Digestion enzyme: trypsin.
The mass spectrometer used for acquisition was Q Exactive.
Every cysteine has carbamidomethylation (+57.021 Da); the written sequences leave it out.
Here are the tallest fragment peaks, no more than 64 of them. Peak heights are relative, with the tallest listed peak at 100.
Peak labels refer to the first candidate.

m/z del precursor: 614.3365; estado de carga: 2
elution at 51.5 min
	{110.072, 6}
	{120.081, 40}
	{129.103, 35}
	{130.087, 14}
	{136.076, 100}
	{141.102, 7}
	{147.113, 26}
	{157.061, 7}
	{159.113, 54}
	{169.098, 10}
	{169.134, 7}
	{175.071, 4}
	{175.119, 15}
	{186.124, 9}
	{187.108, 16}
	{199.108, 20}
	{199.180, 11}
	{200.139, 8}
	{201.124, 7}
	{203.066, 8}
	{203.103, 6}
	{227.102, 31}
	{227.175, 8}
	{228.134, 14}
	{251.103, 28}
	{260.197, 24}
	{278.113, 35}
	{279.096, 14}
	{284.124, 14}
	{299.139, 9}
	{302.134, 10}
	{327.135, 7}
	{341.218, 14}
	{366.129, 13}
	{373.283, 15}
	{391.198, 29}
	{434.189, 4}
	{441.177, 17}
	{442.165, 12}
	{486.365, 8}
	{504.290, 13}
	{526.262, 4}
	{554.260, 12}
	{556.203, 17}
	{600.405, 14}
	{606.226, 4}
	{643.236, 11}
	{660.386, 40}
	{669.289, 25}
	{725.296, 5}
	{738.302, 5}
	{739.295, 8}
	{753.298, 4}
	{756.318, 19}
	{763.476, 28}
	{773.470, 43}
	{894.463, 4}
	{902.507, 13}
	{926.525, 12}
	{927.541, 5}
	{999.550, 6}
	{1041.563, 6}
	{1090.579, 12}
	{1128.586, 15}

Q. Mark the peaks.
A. {"y1": 147.113, "y2": 260.197, "y3": 373.283, "y4": 486.365, "y5": 600.405, "y6": 763.476, "y7": 926.525, "y8": 1041.563, "y9": 1128.586, "b2": 187.108, "b3": 302.134, "y1-H2O": 129.103, "y1-NH3": 130.087, "b2-H2O": 169.098, "b3-H2O": 284.124, "a2": 159.113, "internal NLI": 341.218, "internal SDY": 366.129, "internal YNL": 391.198, "internal YYN": 441.177, "internal YYNL": 554.260, "internal DYYN": 556.203, "imm(Y)": 136.076}

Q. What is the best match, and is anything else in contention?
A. VSDYYNLILK
Confidence in the match: 99%
Next best: none found

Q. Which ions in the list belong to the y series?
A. y1, y2, y3, y4, y5, y6, y7, y8 and y9.

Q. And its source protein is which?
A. protein-glutamate O-methyltransferase (cheR, S6A8K1, Treponema pedis), residues 49 to 58.

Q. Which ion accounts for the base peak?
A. The ion imm(Y) accounts for m/z 136.076: the immonium ion of tyrosine.